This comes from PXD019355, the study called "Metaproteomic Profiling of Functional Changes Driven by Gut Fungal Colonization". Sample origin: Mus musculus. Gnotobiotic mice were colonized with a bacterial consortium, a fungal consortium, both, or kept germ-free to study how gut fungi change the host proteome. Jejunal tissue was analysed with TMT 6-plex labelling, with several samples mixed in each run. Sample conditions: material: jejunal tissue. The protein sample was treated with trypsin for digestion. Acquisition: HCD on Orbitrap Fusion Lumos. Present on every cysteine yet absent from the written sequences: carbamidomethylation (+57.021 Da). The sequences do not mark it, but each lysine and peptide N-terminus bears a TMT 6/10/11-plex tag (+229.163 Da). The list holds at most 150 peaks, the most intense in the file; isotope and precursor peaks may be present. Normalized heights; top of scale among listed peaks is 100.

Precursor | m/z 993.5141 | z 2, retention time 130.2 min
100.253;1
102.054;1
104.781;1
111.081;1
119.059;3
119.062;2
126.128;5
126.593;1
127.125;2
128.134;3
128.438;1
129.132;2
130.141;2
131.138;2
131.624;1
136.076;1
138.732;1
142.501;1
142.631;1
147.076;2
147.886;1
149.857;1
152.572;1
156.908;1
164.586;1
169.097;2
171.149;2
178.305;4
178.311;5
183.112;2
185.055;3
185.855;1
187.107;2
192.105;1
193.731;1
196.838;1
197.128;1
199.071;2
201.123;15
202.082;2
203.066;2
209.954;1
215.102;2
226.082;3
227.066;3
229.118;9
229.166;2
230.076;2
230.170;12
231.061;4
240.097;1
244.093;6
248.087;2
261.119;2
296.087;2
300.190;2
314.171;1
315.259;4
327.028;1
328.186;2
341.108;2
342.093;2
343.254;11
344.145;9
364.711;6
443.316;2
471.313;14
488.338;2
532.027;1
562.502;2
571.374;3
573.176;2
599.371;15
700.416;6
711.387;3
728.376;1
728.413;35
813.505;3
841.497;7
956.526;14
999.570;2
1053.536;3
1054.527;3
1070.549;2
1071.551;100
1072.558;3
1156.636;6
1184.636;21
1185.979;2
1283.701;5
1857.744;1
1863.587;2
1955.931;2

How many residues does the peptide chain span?
The peptide is 15 residues long.

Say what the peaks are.
102.054 E immonium, 126.128 tag reporter, 127.125 tag reporter, 128.134 tag reporter, 129.132 tag reporter, 130.141 tag reporter, 131.138 tag reporter, 147.076 y1, 187.107 int. VD-CO, 201.123 int. LD-CO, 202.082 int. DN-CO, 203.066 int. DD-CO, 215.102 int. VD, 229.118 int. LD, 230.076 int. DN, 230.170 cleaved tag, 231.061 int. DD, 244.093 y2-NH3, 261.119 y2, 314.171 int. VVD, 315.259 a1, 328.186 int. DLV, 343.254 b1, 344.145 int. LDD, 443.316 a2, 471.313 b2, 571.374 a3, 599.371 b3, 700.416 a4, 711.387 b4-NH3, 728.413 b4, 813.505 a5, 841.497 b5, 956.526 b6, 1053.536 b7-H2O, 1071.551 b7, 1072.558 b7 M+1, 1156.636 a8, 1184.636 b8, 1283.701 b9

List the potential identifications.
1) LQQELDDLVVDLDNQ (near certain, 99%)

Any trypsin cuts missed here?
There are none.

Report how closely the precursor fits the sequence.
Referenced to the computed m/z of 993.5151, the error is -1.0 ppm.

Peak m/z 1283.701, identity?
m/z 1283.701 is identified as b9, representing the first 9 residues (LQQELDDLV), charge 1+.